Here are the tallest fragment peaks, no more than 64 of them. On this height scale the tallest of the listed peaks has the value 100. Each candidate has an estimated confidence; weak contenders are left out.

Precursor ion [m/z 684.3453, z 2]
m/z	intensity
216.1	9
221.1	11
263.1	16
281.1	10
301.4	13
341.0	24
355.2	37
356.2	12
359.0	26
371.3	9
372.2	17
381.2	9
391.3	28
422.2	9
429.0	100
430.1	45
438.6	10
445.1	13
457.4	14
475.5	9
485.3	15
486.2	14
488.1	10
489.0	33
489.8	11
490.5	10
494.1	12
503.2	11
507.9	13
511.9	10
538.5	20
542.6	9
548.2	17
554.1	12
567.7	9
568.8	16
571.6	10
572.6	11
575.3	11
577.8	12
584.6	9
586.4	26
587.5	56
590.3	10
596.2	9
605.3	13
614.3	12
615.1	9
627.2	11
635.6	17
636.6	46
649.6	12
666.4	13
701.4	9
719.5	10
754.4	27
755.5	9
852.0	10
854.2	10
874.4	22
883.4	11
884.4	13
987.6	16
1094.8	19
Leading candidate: TAQAIEPYITNF, 80%
Measured neutral mass: 1366.676 Da
Peak annotations: {"263.1": "y2-NH3+", "355.2": "b4-NH3+", "356.2": "b4-NH3+ 13C", "372.2": "b4+", "381.2": "y3+", "485.3": "b5+", "596.2": "b6-H2O+", "614.3": "b6+", "754.4": "y6+", "755.5": "y6+ 13C", "874.4": "b8+", "883.4": "y7+", "987.6": "b9+"}

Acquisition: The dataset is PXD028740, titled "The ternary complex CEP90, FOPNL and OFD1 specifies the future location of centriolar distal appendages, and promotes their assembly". Biological source: Homo sapiens. Experimental condition: strain: HEK293 Flp-In T-REx; material: centrosome-nucleus complexes; extract: streptavidin pull-down (BioID). Protease: trypsin. Acquisition: CID on Orbitrap Fusion. Fragments were measured at unit resolution, so match them within 0.5 m/z.